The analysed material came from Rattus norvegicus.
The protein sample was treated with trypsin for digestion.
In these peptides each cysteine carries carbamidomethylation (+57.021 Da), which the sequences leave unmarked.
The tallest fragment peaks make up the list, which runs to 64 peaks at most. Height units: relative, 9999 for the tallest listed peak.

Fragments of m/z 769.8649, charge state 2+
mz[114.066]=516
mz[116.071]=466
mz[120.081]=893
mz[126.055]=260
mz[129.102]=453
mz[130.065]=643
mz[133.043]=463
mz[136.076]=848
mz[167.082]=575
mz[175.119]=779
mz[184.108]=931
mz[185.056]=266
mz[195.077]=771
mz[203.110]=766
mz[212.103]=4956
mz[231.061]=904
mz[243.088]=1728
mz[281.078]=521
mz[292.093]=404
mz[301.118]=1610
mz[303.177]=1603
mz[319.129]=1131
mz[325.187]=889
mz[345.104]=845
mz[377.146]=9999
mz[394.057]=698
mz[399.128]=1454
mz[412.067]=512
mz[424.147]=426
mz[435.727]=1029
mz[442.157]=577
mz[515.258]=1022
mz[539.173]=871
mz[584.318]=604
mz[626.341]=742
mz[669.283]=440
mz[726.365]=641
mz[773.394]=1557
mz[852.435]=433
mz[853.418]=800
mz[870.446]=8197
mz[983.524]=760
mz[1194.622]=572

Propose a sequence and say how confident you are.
{"DDNPNLPPFQRPE": "99%"}

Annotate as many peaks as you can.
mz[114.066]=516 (unknown)
mz[116.071]=466 (unknown)
mz[120.081]=893 (immonium F)
mz[126.055]=260 (unknown)
mz[129.102]=453 (unknown)
mz[130.065]=643 (unknown)
mz[133.043]=463 (unknown)
mz[136.076]=848 (unknown)
mz[167.082]=575 (unknown)
mz[175.119]=779 (unknown)
mz[184.108]=931 (unknown)
mz[185.056]=266 (unknown)
mz[195.077]=771 (unknown)
mz[203.110]=766 (unknown)
mz[212.103]=4956 (unknown)
mz[231.061]=904 (b2)
mz[243.088]=1728 (unknown)
mz[281.078]=521 (unknown)
mz[292.093]=404 (unknown)
mz[301.118]=1610 (unknown)
mz[303.177]=1603 (unknown)
mz[319.129]=1131 (unknown)
mz[325.187]=889 (internal-PNL)
mz[345.104]=845 (b3)
mz[377.146]=9999 (unknown)
mz[394.057]=698 (unknown)
mz[399.128]=1454 (unknown)
mz[412.067]=512 (unknown)
mz[424.147]=426 (b4-18)
mz[435.727]=1029 (y7^2+)
mz[442.157]=577 (b4)
mz[515.258]=1022 (unknown)
mz[539.173]=871 (b5-17)
mz[584.318]=604 (unknown)
mz[626.341]=742 (internal-PPFQR)
mz[669.283]=440 (b6)
mz[726.365]=641 (unknown)
mz[773.394]=1557 (y6)
mz[852.435]=433 (y7-18)
mz[853.418]=800 (y7-17)
mz[870.446]=8197 (y7)
mz[983.524]=760 (y8)
mz[1194.622]=572 (y10)

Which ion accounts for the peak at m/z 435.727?
You are looking at y7^2+ at m/z 435.727, which corresponds to the last 7 residues (PPFQRPE), charge 2+.

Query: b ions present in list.
b2, b3, b4 and b6.